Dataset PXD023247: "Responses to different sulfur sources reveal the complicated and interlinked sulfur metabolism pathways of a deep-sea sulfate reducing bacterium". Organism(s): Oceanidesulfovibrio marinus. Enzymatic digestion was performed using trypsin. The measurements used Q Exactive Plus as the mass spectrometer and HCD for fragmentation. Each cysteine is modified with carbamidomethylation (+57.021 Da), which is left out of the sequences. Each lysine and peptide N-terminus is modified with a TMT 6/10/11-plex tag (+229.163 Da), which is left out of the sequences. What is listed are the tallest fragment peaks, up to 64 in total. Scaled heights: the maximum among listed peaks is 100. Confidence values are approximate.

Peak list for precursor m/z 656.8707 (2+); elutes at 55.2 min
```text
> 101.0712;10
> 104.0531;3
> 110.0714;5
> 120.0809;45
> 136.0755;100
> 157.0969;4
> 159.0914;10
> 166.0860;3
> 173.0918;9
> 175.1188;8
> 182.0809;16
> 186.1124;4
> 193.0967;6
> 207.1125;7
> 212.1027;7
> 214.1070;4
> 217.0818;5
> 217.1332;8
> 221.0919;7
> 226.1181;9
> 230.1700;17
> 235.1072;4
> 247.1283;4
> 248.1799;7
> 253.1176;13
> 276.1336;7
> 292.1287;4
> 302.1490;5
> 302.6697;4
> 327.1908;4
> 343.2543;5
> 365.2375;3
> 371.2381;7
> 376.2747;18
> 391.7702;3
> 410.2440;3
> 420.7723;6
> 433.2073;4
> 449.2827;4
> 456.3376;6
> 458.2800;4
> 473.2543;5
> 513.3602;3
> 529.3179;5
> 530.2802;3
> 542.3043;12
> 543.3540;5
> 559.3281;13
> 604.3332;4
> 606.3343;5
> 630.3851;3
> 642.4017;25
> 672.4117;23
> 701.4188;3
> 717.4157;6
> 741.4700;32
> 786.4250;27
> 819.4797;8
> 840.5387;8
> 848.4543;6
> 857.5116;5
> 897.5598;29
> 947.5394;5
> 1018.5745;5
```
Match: IDALVVGYAY, probability 99%
Formula: C60[13C]4H98N11[15N]O17; Calculated mass: 1311.7277 Da; Measured neutral mass: 1311.727 Da; Residues whose order the peaks leave open: none
Peaks accounted for:
ion	m/z
y1	182.0809
y2	253.1176
b1	343.2543
b2	458.2800
b3	529.3179
b4	642.4017
b5	741.4700
b6	840.5387
b7	897.5598
y2-H2O	235.1072
int(GYA)	292.1287
imm. Y	136.0755
tag ion	230.1700